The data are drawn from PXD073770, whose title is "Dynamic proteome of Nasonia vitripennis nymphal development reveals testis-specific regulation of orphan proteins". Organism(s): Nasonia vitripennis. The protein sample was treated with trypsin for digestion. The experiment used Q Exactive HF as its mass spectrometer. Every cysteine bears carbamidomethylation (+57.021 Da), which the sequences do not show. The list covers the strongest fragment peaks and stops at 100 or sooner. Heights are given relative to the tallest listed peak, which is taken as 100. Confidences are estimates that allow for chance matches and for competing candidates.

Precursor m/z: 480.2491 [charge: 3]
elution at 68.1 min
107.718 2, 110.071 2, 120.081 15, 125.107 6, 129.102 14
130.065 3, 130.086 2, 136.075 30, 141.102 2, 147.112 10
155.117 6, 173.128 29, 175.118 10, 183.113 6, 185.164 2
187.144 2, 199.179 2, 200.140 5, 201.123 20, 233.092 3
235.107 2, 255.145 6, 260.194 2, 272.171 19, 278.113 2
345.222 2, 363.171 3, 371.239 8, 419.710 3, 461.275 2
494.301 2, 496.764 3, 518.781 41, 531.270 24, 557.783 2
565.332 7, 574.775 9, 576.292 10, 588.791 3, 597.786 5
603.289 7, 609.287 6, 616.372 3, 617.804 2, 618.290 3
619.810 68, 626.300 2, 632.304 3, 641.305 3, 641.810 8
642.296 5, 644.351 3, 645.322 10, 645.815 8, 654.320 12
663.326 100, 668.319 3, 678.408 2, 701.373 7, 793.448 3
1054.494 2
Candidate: LSSDGVLTICVPR with a sodium ion in place of a proton (+21.982 Da); the site is not settled, 0.90
Taxon: Nasonia vitripennis; Measured neutral mass: 1437.725 Da
Ions assigned: a(2) = 173.128 | y(1) = 175.118 | b(2)-18 = 183.113 | b(2) = 201.123 | y(2)-17 = 255.145 | y(2) = 272.171 | y(3) = 371.239 | y(4) = 531.270 | y(10)^2 = 576.292 | y(11)^2 = 619.810 | y(5) = 644.351 | y(12)-18^2 = 654.320 | y(12)^2 = 663.326